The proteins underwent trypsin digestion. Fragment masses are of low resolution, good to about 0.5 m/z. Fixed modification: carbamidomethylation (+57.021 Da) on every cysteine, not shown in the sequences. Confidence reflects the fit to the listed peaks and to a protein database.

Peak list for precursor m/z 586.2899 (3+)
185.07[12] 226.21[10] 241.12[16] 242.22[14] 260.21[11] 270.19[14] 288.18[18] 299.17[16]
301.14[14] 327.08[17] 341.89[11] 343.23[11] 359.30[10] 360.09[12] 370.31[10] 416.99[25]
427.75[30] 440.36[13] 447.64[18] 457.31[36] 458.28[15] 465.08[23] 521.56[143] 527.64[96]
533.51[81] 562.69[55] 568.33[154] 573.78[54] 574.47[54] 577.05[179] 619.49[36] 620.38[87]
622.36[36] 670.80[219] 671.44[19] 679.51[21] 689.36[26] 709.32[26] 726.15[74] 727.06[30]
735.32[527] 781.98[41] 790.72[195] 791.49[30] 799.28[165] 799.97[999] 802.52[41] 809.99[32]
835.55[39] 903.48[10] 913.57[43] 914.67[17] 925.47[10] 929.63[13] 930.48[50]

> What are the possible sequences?
SAEETDNGVK(+8)VTYEAK(+8) (99%)

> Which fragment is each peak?
619.49,y5
427.75,y7²⁺
562.69,y10²⁺
670.80,y12²⁺
735.32,y13²⁺
799.97,y14²⁺
835.55,y15²⁺
416.99,b4
527.64,y14-H2O³⁺
620.38,y11²⁺ or b12²⁺

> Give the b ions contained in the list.
b4.

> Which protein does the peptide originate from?
Dihydrolipoyl dehydrogenase (pdhD, P0A0E8), residues 242 to 257; the same sequence is also encoded elsewhere (other genes: 2).

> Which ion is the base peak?
Ion y14²⁺ is the peak at m/z 799.97: the last 14 residues (EETDNGVKVTYEAK), charge 2+.